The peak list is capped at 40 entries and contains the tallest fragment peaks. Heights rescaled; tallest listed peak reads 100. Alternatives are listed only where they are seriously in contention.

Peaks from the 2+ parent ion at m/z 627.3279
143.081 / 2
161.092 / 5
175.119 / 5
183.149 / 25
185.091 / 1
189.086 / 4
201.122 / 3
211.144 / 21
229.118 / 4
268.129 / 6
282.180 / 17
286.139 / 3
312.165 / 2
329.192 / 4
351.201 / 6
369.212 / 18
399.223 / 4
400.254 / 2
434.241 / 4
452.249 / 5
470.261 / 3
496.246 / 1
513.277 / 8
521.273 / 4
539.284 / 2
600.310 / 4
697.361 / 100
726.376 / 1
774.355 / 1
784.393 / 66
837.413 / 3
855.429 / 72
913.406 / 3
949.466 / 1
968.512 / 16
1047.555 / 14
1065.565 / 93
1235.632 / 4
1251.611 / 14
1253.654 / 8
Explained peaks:
y1 +R 175.119
y3 +PG 329.192
y5 +PS 513.277
y6 +S 600.310
y7 +P 697.361
y8 +S 784.393
y9 +A 855.429
y10 +L 968.512
y11 +P 1065.565
b2 +ST 189.086
b3 +P 286.139
b4 +L 399.223
b5 +A 470.261
y3-NH3 312.165
y5-NH3 496.246
y9-H2O 837.413
y11-H2O 1047.555
b3-H2O 268.129
b5-H2O 452.249
b6-H2O 539.284
a2 161.092
int(PL-CO) 183.149
int(SP) 185.091
int(PL) 211.144
int(PLA) 282.180
int(PLAS) 369.212
Top hit: STPLASPSPSPGR
Match probability: 99%
Could also be: n/a
Calculated monoisotopic mass: 1252.6412 Da; Precursor error: +0.1 ppm; Matched intensity: 90%; Bond coverage: 9 of 12; Protein: Protein ELYS (AHCTF1, Q8WYP5); Observed mass: 1252.641 Da; Stretches of unproven order: S1-T2, P9-S10, P11-G12

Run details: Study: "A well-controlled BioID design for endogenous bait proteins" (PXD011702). The origin of the sample is Homo sapiens. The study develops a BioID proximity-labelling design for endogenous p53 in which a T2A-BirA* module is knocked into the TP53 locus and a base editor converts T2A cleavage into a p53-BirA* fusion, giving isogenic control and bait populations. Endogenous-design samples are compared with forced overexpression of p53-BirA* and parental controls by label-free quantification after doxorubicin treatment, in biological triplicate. Proteolysis was carried out with trypsin. Acquired on Q Exactive. Fragments with a clear isotope pattern were recalculated as singly charged ions.